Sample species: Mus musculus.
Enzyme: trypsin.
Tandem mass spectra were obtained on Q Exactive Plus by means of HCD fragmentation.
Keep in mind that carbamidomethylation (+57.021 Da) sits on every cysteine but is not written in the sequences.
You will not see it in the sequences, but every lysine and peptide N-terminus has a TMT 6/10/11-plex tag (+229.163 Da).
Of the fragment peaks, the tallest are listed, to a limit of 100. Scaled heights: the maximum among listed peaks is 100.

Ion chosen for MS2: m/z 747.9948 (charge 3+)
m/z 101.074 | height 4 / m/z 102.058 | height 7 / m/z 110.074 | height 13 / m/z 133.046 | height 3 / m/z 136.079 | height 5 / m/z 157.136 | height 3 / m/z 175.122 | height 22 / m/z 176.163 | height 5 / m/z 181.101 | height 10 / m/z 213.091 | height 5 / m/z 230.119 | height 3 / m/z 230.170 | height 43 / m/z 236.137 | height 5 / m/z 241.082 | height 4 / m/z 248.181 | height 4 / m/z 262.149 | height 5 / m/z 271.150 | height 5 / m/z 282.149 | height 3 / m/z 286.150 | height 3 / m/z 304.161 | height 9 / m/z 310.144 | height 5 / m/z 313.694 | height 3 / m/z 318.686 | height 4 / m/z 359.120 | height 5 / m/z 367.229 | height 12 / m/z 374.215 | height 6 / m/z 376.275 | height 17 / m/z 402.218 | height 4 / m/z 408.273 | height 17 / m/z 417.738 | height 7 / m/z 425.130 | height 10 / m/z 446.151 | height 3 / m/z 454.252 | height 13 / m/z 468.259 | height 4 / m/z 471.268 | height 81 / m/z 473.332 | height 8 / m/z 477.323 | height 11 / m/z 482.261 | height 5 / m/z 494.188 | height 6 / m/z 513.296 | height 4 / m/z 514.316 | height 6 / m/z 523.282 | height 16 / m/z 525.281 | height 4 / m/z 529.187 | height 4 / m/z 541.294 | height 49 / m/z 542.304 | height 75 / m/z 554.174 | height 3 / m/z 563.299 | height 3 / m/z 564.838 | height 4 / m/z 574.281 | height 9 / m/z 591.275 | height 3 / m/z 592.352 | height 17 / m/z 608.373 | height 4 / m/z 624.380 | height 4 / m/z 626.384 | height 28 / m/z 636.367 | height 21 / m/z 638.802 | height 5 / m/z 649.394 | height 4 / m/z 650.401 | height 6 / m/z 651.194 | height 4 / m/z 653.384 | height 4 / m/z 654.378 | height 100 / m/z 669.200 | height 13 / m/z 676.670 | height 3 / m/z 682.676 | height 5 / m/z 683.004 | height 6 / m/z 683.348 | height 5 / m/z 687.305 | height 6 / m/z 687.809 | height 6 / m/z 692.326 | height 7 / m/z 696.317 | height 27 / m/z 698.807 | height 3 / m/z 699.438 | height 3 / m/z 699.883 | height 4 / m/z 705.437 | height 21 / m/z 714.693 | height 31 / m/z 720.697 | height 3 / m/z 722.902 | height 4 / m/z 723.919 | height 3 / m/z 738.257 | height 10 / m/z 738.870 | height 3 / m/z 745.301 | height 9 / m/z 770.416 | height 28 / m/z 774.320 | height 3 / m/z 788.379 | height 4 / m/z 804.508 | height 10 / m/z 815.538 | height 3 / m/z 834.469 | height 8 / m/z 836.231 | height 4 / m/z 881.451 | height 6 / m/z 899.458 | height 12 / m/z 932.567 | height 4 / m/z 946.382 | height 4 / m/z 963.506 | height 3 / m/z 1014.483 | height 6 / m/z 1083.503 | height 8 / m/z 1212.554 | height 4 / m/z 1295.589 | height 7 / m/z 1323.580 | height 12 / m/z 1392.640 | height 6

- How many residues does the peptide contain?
  Its length is 17 residues.

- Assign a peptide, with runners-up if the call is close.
  HSSLPT(ph)ES(ph)DEDIAPAQR - confident, 99%

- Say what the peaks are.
  230.170 -> intact tag | 236.137 -> y4(2+) | 271.150 -> b3(2+) | 286.150 -> y2-17 | 318.686 -> b4-18(2+) | 367.229 -> b1 | 374.215 -> y3 | 417.738 -> b6-98(2+) | 471.268 -> y4 | 482.261 -> b7-98(2+) | 513.296 -> a3 | 523.282 -> b3-18 | 525.281 -> y5-17 | 541.294 -> b3 | 542.304 -> y5 | 626.384 -> a4 | 636.367 -> b4-18 | 654.378 -> b4 | 745.301 -> b11-98(2+) | 770.416 -> y7 | 834.469 -> b6-98 | 881.451 -> y8-18 | 899.458 -> y8 | 963.506 -> b7-98 | 1014.483 -> y9 | 1083.503 -> y10-98 | 1212.554 -> y11-98

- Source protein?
  AP-3 complex subunit delta-1 (Ap3d1, O54774), residues 753 to 769.